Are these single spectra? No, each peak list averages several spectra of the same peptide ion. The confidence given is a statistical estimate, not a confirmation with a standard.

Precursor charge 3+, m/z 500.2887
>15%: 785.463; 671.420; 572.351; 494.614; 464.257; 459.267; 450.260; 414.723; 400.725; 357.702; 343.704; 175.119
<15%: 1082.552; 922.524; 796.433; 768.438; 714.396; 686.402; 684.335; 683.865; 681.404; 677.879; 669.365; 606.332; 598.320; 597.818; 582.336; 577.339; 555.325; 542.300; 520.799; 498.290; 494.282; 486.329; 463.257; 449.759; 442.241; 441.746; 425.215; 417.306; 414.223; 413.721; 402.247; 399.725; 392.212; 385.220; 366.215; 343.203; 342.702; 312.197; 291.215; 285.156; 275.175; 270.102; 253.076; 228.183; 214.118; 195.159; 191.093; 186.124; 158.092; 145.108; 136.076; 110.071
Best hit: (+144.10)-K(+144.10)C(+57.02)HNVIGNIR
Probability: 99%
Modified residues: an iTRAQ 4-plex tag on the N-terminus, an iTRAQ 4-plex tag on K1 and carbamidomethylation on C2; Theoretical neutral mass: 1497.8442 Da; Protein's organism: Plasmodium falciparum; Order not shown by the fragments: none
Fragment matches: 414.723: b4++, 572.351: y5, 459.267: y4, 671.420: y6, 494.614: precursor-NH3+++, 464.257: b5++, 785.463: y7, 357.702: b3++, 175.119: y1, 606.332: b8++, 145.108: whole tag, 494.282: precursor-H2O+++, 442.241: y4-NH3, 520.799: b6++, 285.156: internal-IGN, 158.092: y1-NH3, 110.071: H immonium, 186.124: internal-NV-CO, 768.438: y7-NH3, 922.524: y8, 402.247: y3, 417.306: b1, 714.396: b3, 214.118: internal-NV, 385.220: y3-NH3, 555.325: y5-NH3, 1082.552: y9, 686.402: a3, 577.339: b2, 598.320: b8-NH3++ isotope, 597.818: b8-NH3++

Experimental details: Taxon: Plasmodium falciparum. These are HCD spectra.